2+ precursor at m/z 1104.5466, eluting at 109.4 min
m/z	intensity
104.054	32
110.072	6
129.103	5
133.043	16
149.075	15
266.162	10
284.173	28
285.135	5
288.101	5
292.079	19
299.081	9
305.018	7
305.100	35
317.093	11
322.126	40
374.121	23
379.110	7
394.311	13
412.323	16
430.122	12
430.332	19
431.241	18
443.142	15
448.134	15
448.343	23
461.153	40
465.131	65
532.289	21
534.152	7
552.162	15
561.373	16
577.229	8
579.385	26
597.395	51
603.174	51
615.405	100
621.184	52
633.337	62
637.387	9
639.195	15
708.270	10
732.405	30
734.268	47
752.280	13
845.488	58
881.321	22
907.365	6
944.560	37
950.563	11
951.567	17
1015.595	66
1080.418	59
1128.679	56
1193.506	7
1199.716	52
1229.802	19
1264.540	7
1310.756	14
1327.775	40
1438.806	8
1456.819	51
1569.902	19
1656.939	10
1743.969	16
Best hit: (ac)-MMC(cam)SSLEQALAVLVTTFHK (0.99)
Chemical formula: C96H158N24O29S3
Protein's organism: Homo sapiens
Observed mass: 2207.079 Da
Residues whose order the peaks leave open: M1-M2, H18-K19
Fragment ions:
104.05 M immonium
110.07 H immonium
129.10 y1-H2O
133.04 C(cam) immonium
266.16 y2-H2O
284.17 y2
285.14 internal FH
292.08 internal MC(cam)
305.10 b2
379.11 internal MC(cam)S
431.24 y3
465.13 b3
532.29 y4
534.15 b4-H2O
552.16 b4
621.18 b5-H2O
633.34 y5
639.20 b5
732.41 y6
734.27 b6-H2O
752.28 b6
845.49 y7
881.32 b7
944.56 y8
1015.60 y9
1080.42 b9
1128.68 y10
1193.51 b10
1199.72 y11
1264.54 b11
1310.76 y12-NH3
1327.78 y12
1438.81 y13-H2O
1456.82 y13
1569.90 y14
1656.94 y15
1743.97 y16

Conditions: Species: Homo sapiens. Conditions of this sample: material: bladder tissue; method: LC-MS/MS, Q Exactive HF. Enzyme: trypsin. Frag. method: HCD.